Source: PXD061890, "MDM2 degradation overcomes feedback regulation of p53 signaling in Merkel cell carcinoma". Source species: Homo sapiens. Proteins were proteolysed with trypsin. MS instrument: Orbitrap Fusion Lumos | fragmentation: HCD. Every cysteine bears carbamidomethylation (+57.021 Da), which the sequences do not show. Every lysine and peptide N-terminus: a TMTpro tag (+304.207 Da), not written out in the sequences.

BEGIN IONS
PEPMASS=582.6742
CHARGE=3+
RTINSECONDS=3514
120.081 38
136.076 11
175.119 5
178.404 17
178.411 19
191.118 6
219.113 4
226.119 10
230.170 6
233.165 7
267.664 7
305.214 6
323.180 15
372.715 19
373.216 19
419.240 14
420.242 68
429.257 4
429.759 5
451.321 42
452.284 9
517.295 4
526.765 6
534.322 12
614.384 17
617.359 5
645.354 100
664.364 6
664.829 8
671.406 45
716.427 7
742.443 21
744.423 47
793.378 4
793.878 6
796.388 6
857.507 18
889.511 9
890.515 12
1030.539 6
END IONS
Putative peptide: DPQVLFAGYK
How sure: 99%
Modified residues: only the fixed ones
Monoisotopic mass: 1745.0009 Da
Precursor mass error: -0.1 ppm
Share of listed intensity explained: 68%
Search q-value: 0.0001
Order taken from the database: none
Peak annotations:
m/z 451.32: y1 +K
m/z 614.38: y2 +Y
m/z 671.41: y3 +G
m/z 742.44: y4 +A
m/z 889.51: y5 +F
m/z 420.24: b1 +D
m/z 517.30: b2 +P
m/z 645.35: b3 +Q
m/z 744.42: b4 +V
m/z 857.51: b5 +L
m/z 617.36: a3
m/z 716.43: a4
m/z 191.12: FA-CO internal
m/z 219.11: FA internal
m/z 226.12: PQ internal
m/z 120.08: imm. F
m/z 136.08: imm. Y
m/z 305.21: whole tag